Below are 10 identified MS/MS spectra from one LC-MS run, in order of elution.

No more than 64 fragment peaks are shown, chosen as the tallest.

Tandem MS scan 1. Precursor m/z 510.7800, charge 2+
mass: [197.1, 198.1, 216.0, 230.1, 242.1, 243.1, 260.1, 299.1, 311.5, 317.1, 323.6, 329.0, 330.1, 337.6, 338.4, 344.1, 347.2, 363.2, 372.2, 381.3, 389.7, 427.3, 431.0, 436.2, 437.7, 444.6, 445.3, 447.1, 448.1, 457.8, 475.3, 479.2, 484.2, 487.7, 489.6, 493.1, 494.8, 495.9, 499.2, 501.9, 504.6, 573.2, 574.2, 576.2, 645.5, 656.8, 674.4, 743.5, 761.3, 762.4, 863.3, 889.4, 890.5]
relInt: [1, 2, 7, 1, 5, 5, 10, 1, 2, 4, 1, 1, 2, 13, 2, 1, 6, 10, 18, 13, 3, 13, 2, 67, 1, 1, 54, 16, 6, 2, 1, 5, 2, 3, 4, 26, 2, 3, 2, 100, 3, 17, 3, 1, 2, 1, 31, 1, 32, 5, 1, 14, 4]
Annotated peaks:
260.1 y2 +QI
347.2 y3 +S
445.3 b2 +(tmt)-NT
573.2 b3 +Q
674.4 b4 +T
761.3 b5 +S
889.4 b6 +Q
242.1 y2-H2O
330.1 y3-NH3
427.3 b2-H2O
501.9 precursor-H2O++
574.2 b3 M+1
762.4 b5 M+1
890.5 b6 M+1
Peptide: (tmt)-NTQTSQI - 0.99
Modifications: a TMT 6/10/11-plex tag on the N-terminus
Theoretical neutral mass: 1019.5450 Da

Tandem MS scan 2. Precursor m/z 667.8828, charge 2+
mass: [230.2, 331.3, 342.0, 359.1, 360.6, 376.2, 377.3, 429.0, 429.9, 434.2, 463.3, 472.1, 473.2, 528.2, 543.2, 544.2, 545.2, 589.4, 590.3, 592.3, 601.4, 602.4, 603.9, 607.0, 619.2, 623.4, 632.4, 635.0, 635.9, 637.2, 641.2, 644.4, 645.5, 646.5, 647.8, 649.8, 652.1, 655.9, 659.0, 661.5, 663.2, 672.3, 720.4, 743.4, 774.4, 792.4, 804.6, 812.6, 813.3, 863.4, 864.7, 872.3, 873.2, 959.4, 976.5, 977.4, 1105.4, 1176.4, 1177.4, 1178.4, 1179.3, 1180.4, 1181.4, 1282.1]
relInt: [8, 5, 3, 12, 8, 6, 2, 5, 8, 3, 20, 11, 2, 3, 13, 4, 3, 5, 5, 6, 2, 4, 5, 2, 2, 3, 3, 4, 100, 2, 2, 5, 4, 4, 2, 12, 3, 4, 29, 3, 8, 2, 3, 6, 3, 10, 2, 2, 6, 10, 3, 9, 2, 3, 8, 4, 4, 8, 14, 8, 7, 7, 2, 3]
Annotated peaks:
376.2 y1 +K(tmt)
463.3 y2 +S
592.3 y3 +E
792.4 y5 +EA
863.4 y6 +A
976.5 y7 +L
359.1 b1 +(tmt)-E
472.1 b2 +L
543.2 b3 +A
672.3 b4 +E
743.4 b5 +A
872.3 b6 +E
774.4 y5-H2O
331.3 a1
659.0 precursor-H2O++
377.3 y1 M+1
473.2 b2 M+1
544.2 b3 M+1
873.2 b6 M+1
977.4 y7 M+1
Peptide: (tmt)-ELAEAESK(tmt) - 0.99
Modifications: a TMT 6/10/11-plex tag on the N-terminus and a TMT 6/10/11-plex tag on K8
Theoretical neutral mass: 1333.7495 Da

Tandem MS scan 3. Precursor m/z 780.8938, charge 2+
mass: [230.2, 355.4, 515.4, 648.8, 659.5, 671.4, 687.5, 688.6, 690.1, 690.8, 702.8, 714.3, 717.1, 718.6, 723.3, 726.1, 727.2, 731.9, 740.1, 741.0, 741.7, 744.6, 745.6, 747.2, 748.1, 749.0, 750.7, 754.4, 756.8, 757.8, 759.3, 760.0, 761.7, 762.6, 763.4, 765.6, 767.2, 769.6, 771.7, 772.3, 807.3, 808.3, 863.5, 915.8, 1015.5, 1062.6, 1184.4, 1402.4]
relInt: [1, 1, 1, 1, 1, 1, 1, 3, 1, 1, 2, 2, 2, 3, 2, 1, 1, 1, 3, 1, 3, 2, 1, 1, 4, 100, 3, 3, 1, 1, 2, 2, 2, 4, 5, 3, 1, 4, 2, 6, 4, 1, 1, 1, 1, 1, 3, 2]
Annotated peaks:
807.3 y5
1184.4 y8 +VYD
754.4 b4
771.7 precursor-H2O++
808.3 y5 M+1
Peptide: (tmt)-M(ox)VYDMENGK(tmt) - 0.90
Modifications: a TMT 6/10/11-plex tag on the N-terminus, oxidation on M1 and a TMT 6/10/11-plex tag on K9
Theoretical neutral mass: 1559.7729 Da
Species: Mus musculus

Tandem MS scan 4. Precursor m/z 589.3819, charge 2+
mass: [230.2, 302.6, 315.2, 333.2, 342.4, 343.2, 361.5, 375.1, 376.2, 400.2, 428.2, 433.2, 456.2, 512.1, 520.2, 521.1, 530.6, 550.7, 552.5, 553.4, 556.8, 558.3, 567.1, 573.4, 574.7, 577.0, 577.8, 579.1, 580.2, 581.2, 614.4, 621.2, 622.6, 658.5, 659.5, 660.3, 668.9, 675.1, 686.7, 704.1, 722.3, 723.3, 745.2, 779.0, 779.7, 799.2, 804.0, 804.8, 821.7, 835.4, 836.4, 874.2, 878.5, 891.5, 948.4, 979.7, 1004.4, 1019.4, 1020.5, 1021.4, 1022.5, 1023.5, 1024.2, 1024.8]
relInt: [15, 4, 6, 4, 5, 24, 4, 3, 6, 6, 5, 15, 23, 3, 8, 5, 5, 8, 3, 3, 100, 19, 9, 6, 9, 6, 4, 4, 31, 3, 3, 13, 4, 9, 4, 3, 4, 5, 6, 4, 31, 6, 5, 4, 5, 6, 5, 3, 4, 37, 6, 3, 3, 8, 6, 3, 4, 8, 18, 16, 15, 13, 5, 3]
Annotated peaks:
376.2 y1 +K(tmt)
433.2 y2 +G
520.2 y3 +S
621.2 y4 +T
722.3 y5 +T
835.4 y6 +L
343.2 b1 +(tmt)-L
456.2 b2 +L
658.5 b4 +TT
315.2 a1
428.2 a2
580.2 precursor-H2O++
659.5 b4 M+1
723.3 y5 M+1
836.4 y6 M+1
Peptide: (tmt)-LLTTSGK(tmt) - 0.99
Modifications: a TMT 6/10/11-plex tag on the N-terminus and a TMT 6/10/11-plex tag on K7
Theoretical neutral mass: 1176.7484 Da
Species: Mus musculus

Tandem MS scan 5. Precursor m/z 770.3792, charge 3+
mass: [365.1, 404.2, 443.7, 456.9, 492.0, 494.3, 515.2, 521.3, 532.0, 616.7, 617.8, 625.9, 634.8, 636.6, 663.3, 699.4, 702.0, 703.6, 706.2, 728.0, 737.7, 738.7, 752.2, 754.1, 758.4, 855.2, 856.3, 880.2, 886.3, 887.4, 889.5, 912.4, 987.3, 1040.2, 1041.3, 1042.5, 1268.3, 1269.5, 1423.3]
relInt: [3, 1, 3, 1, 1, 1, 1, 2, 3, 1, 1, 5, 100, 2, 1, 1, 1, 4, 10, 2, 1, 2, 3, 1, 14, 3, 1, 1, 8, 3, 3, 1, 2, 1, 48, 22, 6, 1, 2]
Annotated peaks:
532.0 y6
886.3 y10
443.7 y10++
987.3 y11 +T
1268.3 y14 +PPS
634.8 y14++
855.2 b7
1041.3 b9 +GE
856.3 b7 M+1
887.4 y10 M+1
1042.5 b9 M+1
1269.5 y14 M+1
Peptide: (tmt)-LGDPDGAGEPPSTPSGLGAGGDR - 0.90
Modifications: a TMT 6/10/11-plex tag on the N-terminus
Theoretical neutral mass: 2308.1134 Da
Species: Mus musculus

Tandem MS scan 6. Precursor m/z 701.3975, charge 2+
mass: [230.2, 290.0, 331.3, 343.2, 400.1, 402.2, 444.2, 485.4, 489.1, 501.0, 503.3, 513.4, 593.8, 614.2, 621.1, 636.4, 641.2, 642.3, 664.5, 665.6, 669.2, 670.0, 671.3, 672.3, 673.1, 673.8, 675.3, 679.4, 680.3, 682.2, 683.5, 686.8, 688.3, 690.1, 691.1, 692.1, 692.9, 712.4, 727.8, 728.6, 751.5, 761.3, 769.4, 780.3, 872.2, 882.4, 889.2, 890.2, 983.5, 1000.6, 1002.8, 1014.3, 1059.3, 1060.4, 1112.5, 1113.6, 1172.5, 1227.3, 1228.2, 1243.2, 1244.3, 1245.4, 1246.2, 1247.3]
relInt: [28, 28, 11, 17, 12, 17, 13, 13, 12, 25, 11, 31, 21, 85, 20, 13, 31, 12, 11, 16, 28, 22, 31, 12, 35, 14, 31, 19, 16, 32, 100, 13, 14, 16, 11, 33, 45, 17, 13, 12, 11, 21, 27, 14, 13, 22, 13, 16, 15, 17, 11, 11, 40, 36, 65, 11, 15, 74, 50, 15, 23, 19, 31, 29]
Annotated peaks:
290.0 y2 +DR
690.1 y6
761.3 y7 +A
889.2 y8 +Q
1059.3 y10 +GL
343.2 b1 +(tmt)-L
400.1 b2 +G
513.4 b3 +L
641.2 b4 +Q
712.4 b5 +A
769.4 b6 +G
882.4 b7 +L
983.5 b8 +T
1112.5 b9 +E
1227.3 b10 +D
872.2 y8-NH3
692.1 precursor-H2O++
642.3 b4 M+1
1113.6 b9 M+1
1228.2 b10 M+1
Peptide: (tmt)-LGLQAGLTEDR - 0.99
Modifications: a TMT 6/10/11-plex tag on the N-terminus
Theoretical neutral mass: 1400.7826 Da

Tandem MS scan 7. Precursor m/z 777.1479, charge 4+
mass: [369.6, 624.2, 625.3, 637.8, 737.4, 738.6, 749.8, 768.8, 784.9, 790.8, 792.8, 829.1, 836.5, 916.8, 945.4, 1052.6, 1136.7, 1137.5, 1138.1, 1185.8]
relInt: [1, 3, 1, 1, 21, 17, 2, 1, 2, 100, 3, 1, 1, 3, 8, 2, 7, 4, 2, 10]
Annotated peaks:
792.8 y18++
916.8 y20++ +C(cam)S
945.4 y21++ +G
1052.6 y23++ +SQ
1136.7 y25++ +PA
624.2 b4
737.4 b5 +L
1185.8 b25++
790.8 y26+++ or b25+++
625.3 b4 M+1
Peptide: (tmt)-LPLALPPASQGC(cam)SSGGSGSSAGGSGNPRPPR - 0.90
Modifications: a TMT 6/10/11-plex tag on the N-terminus and carbamidomethylation on C12
Theoretical neutral mass: 3104.5624 Da
Species: Mus musculus

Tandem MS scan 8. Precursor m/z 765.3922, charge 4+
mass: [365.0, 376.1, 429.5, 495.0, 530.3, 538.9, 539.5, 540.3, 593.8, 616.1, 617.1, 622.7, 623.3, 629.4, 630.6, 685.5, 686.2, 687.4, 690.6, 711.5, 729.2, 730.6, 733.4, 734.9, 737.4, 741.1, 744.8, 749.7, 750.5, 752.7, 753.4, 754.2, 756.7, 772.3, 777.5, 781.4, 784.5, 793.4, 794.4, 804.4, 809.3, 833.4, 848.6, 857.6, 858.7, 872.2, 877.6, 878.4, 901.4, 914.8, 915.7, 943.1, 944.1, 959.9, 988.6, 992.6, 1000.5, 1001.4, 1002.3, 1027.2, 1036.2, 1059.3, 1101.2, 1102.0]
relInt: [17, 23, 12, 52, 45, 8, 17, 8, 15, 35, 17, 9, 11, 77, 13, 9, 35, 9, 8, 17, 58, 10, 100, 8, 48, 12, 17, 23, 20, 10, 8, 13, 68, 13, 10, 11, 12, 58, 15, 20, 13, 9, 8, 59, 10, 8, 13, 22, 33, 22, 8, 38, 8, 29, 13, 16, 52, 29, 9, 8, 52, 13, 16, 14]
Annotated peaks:
376.1 y1 +K(tmt)
593.8 y8++
793.4 y12++
857.6 y13++ +Q
943.1 y15++ +GN
1000.5 y16++ +D
1036.2 y17++ +A
777.5 y19+++ +QM
616.1 b4
729.2 b5 +I
1059.3 b8 +QMA
737.4 b12++
901.4 b15++ +SQL
848.6 y13-H2O++
629.4 y9++ or y15+++
617.1 b4 M+1
Peptide: (tmt)-DSALIQMADGNQSQLAM(ox)NHLNGQK(tmt) - 0.99
Modifications: a TMT 6/10/11-plex tag on the N-terminus, oxidation on M17 and a TMT 6/10/11-plex tag on K24
Theoretical neutral mass: 3057.5377 Da

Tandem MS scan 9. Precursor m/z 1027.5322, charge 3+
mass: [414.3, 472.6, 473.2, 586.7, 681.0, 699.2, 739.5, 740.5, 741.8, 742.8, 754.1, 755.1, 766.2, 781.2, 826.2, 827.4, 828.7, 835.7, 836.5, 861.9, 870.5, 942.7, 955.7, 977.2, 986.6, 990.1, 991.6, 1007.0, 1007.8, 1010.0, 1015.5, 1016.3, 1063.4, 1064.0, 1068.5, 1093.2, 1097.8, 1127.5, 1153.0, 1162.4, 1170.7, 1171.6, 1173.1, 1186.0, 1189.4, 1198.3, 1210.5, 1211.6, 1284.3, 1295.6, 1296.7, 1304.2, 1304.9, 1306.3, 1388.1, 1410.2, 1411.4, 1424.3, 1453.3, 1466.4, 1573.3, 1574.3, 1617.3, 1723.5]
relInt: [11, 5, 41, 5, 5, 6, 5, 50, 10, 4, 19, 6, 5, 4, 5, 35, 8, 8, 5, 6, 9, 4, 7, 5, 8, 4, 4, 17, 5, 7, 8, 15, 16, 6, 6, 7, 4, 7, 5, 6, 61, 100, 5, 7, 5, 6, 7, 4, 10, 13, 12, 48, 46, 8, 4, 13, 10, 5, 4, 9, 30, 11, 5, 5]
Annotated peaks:
473.2 y2 +PK(tmt)
740.5 y5 +PGL
827.4 y6 +S
414.3 y6++
1068.5 y8 +LQ
1007.0 b20++
1063.4 b21++ +L
1127.5 b22++ +Q
1170.7 b23++ +S
1304.2 b26++ +PGL
1295.6 b26-H2O++
835.7 b16++ or y14++
Peptide: (tmt)-LGSSSSSSSGGSAEYPGDAVLQSPGLPK(tmt) - 0.90
Modifications: a TMT 6/10/11-plex tag on the N-terminus and a TMT 6/10/11-plex tag on K28
Theoretical neutral mass: 3079.5715 Da
Species: Mus musculus

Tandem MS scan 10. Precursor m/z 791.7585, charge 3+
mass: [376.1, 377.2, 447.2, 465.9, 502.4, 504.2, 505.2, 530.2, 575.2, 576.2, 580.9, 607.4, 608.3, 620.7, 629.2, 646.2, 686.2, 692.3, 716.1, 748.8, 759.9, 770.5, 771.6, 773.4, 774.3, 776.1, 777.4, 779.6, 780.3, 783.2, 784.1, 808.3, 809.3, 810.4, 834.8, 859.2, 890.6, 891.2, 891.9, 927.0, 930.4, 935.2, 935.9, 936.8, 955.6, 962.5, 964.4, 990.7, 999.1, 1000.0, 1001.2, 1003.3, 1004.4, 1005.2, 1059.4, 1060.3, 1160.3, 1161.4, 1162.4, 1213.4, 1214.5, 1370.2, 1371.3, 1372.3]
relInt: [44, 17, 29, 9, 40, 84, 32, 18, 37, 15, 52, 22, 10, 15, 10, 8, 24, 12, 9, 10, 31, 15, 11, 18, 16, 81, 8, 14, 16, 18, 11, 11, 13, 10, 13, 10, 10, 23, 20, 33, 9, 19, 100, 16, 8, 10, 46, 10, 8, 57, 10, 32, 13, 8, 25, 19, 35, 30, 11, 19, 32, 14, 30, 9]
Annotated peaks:
376.1 y1 +K(tmt)
447.2 y2 +A
504.2 y3 +G
575.2 y4 +A
1003.3 y8
502.4 y8++
1213.4 y10 +PL
607.4 y10++
859.2 b6
930.4 b7 +A
1059.4 b8 +E
1160.3 b9 +T
580.9 b9++
629.2 b10++ +P
834.8 b14++
935.9 b16++ +MA
964.4 b17++ +G
505.2 y3 M+1
576.2 y4 M+1
1004.4 y8 M+1
1060.3 b8 M+1
1161.4 b9 M+1
Peptide: (tmt)-SGPC(cam)EVAETPLPLSMAGAK(tmt) - 0.99
Modifications: a TMT 6/10/11-plex tag on the N-terminus, carbamidomethylation on C4 and a TMT 6/10/11-plex tag on K19
Theoretical neutral mass: 2372.2485 Da
Species: Mus musculus

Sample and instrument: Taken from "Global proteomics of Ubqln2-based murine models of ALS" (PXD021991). The study's record names Homo sapiens and Mus musculus. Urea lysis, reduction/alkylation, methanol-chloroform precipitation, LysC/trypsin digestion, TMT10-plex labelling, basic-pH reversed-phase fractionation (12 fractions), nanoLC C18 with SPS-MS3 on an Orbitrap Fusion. Sample details: material: hippocampus; tmt channels: Ubqln2 knockout and wild type littermates mixed; method: TMT10-plex SPS-MS3, Orbitrap Fusion; fraction: 7. The digesting enzyme was trypsin. Fragmentation: CID. Fragment m/z values are accurate only to about 0.5.